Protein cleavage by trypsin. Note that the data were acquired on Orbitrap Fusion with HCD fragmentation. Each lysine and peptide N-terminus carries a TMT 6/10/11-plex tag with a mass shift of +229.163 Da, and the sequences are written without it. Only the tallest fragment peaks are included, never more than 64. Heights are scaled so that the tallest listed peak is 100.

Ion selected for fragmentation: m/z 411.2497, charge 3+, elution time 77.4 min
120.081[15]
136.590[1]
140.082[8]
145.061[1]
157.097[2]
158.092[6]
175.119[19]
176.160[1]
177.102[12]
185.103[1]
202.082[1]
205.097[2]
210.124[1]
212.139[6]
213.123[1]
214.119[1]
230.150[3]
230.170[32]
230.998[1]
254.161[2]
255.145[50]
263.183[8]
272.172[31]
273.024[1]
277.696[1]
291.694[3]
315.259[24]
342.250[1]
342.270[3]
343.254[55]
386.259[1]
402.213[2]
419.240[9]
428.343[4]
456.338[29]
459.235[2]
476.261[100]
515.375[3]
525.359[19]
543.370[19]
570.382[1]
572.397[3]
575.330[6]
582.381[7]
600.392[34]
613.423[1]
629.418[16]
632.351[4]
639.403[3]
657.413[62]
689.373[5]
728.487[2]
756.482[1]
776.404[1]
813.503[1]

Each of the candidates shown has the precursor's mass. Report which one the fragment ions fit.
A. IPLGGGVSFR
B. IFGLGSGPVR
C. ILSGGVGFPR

C
Matches (b and y ions) = 2 for A, 2 for B and 17 for C.

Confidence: near certain
Annotation: 120.08 (Imm-F), 136.59 (y2++), 145.06 (internal SG), 157.10 (internal GV), 158.09 (y1-NH3), 175.12 (y1), 177.10 (internal GF-CO), 202.08 (internal SGG), 205.10 (internal GF), 210.12 (y3++), 214.12 (internal GGV), 230.17 (cleaved tag), 254.16 (y2-H2O), 255.15 (y2-NH3), 272.17 (y2), 315.26 (a1), 343.25 (b1), 402.21 (y3-NH3), 419.24 (y3), 428.34 (a2), 456.34 (b2), 459.24 (y4-NH3), 476.26 (y4), 515.38 (a3), 525.36 (b3-H2O), 543.37 (b3), 572.40 (a4), 575.33 (y5), 582.38 (b4-H2O), 600.39 (b4), 629.42 (a5), 632.35 (y6), 639.40 (b5-H2O), 657.41 (b5), 689.37 (y7), 728.49 (a6), 756.48 (b6), 776.40 (y8), 813.50 (b7)